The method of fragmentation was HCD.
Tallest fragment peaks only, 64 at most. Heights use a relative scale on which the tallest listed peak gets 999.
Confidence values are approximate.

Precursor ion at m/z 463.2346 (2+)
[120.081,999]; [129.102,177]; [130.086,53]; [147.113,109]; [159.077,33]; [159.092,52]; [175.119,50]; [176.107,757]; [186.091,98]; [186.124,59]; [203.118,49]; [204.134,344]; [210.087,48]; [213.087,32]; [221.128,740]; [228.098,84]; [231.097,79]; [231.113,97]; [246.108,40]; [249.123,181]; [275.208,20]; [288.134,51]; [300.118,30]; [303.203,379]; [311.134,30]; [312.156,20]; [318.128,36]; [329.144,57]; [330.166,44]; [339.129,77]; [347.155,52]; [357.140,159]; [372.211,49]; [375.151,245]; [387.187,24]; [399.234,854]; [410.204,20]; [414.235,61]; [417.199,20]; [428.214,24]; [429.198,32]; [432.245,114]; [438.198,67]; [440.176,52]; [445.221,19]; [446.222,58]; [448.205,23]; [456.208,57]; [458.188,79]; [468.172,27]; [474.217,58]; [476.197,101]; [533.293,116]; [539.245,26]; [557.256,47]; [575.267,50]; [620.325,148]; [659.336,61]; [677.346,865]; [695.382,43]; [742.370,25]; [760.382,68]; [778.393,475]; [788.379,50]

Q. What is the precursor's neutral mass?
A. 924.455 Da. Working: subtract the proton mass 1.00728 from the m/z, then multiply by 2.

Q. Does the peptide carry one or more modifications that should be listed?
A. Reportable modification: yes; deamidation on Q6.

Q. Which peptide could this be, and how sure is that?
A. FTGSTQ[+0.9840]VGK
Match probability: 99%

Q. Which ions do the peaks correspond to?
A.
  147.113 y(1)
  204.134 y(2)
  303.203 y(3)
  432.245 y(4)
  533.293 y(5)
  620.325 y(6)
  677.346 y(7)
  778.393 y(8)
  249.123 b(2)
  129.102 y(1)-H2O
  130.086 y(1)-NH3
  186.124 y(2)-H2O
  414.235 y(4)-H2O
  659.336 y(7)-H2O
  760.382 y(8)-H2O
  231.113 b(2)-H2O
  288.134 b(3)-H2O
  221.128 a(2)
  159.077 int. TG
  213.087 int. TQ[+0.9840]-H2O
  228.098 int. TGS-H2O
  231.097 int. TQ[+0.9840]
  246.108 int. TGS
  300.118 int. STQ[+0.9840]-H2O
  312.156 int. TQ[+0.9840]V-H2O
  318.128 int. STQ[+0.9840]
  330.166 int. TQ[+0.9840]V
  347.155 int. TGST
  375.151 int. GSTQ[+0.9840]
  387.187 int. TQ[+0.9840]VG
  417.199 int. STQ[+0.9840]V
  120.081 immonium F

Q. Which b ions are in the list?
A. b2.

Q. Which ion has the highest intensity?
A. That's immonium F at m/z 120.081, in other words the immonium ion of phenylalanine.